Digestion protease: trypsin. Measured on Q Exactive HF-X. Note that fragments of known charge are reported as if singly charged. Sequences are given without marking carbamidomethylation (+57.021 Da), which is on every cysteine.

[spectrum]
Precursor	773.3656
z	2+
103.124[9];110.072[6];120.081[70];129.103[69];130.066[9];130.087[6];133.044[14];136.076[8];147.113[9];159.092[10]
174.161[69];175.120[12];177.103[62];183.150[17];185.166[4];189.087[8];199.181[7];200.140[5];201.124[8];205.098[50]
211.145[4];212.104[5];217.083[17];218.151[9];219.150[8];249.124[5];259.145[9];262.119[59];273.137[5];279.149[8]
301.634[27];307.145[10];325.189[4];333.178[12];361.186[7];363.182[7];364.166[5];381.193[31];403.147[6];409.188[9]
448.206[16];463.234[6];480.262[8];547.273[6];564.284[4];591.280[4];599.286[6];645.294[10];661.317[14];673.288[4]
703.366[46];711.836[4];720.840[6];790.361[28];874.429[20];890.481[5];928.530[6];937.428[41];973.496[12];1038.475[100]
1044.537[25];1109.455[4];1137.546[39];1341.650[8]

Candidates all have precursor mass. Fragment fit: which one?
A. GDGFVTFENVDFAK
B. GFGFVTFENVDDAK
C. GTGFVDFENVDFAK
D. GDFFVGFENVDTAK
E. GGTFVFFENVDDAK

Candidate B.

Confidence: near certain, 99%
Peak assignments: 1038.475 is y9, 120.081 is imm(F), 129.103 is y1-H2O, 177.103 is a2, 262.119 is b3, 205.098 is b2, 937.428 is y8, 1137.546 is y10, 381.193 is a4, 790.361 is y7, 448.206 is y4, 661.317 is y6, 333.178 is y3, 409.188 is b4, 147.113 is y1, 218.151 is y2, 201.124 is y2-NH3, 547.273 is y5, 130.087 is y1-NH3, 249.124 is internal TF, 200.140 is y2-H2O